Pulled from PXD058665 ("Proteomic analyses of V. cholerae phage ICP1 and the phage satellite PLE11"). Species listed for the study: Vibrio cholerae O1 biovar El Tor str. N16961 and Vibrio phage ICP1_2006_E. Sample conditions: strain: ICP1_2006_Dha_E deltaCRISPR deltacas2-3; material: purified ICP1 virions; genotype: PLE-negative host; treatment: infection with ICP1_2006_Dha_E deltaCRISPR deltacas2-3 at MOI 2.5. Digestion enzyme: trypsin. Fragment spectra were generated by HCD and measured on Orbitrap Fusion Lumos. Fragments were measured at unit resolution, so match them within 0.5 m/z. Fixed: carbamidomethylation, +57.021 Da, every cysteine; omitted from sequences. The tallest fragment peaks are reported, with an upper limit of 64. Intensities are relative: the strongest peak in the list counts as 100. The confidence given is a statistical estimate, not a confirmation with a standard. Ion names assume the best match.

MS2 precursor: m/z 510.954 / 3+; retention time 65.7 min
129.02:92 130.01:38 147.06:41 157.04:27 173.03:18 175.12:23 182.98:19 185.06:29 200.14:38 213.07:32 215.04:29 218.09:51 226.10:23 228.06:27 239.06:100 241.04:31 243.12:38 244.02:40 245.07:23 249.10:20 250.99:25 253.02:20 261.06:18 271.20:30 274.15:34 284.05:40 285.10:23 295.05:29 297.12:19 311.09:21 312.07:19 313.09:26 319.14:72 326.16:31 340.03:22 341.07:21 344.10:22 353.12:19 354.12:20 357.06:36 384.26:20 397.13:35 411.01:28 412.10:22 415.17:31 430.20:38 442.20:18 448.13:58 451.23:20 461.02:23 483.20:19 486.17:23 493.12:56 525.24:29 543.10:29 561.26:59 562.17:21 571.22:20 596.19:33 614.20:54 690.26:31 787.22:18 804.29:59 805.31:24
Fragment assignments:
- 147.06: y1 +K
- 218.09: y2 +A
- 319.14: y3 +T
- 448.13: y4 +E
- 561.26: y5 +L
- 690.26: y6 +E
- 804.29: y7 +N
- 200.14: b2 +AK
- 313.09: b3 +I
- 157.04: b3 2+
- 442.20: b4 +E
- 614.20: b6 +TA
- 129.02: y1-H2O
- 182.98: b2-NH3
- 525.24: b5-H2O
- 562.17: y5 M+1
- 805.31: y7 M+1
Peptide: AKIETAINELETAK (99%)
Modified residues: none | Elemental formula: C66H115N17O24 | Theoretical neutral mass: 1529.8301 Da | Share of listed intensity explained: 35% | Cleavages seen: 11 of 13 | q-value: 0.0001 | From protein: Chaperone protein DnaK (dnaK, O34241) | Residues: 562-575